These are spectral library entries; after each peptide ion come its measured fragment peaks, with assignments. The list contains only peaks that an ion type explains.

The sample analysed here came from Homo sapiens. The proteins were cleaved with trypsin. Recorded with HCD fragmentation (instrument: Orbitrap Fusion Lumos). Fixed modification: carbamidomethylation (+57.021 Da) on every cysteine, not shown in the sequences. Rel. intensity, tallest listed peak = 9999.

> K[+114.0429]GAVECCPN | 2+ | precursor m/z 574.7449
133.04 (1978)(imm(C(cam))) 213.09 (1616)(y2-NH3) 230.11 (9999)(y2) 390.14 (1355)(y3) 470.27 (919)(b4)
599.32 (1363)(b5) 759.35 (1690)(b6) 919.38 (3716)(b7)
Certainty: firm

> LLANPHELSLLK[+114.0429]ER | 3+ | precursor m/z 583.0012
199.18 (8015)(a2) 212.10 (1494)(int. NP) 227.17 (3264)(b2) 235.12 (1364)(int. PH) 364.16 (1395)(int. PHE)
546.30 (2673)(y3) 619.84 (3134)(y9²⁺) 659.37 (3791)(y4) 668.37 (9999)(y10²⁺) 760.91 (6510)(y12²⁺)
817.46 (2928)(y13²⁺) 859.50 (3532)(y6) 1101.63 (4028)(y8) 1335.73 (1646)(y10)
Certainty: firm

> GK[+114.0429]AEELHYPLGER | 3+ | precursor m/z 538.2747
136.08 (1077)(imm(Y)) 175.12 (834)(y1) 286.16 (811)(y5²⁺) 300.17 (1042)(b2) 330.13 (607)(int. AEE)
436.23 (1274)(y7²⁺) 440.22 (942)(b7²⁺) 519.27 (1127)(y12³⁺) 557.30 (683)(y9²⁺) 571.32 (9999)(y5)
621.81 (1606)(y10²⁺) 657.33 (7846)(y11²⁺) 734.38 (3925)(y6) 742.38 (997)(b6) 871.45 (1763)(y7)
Certainty: firm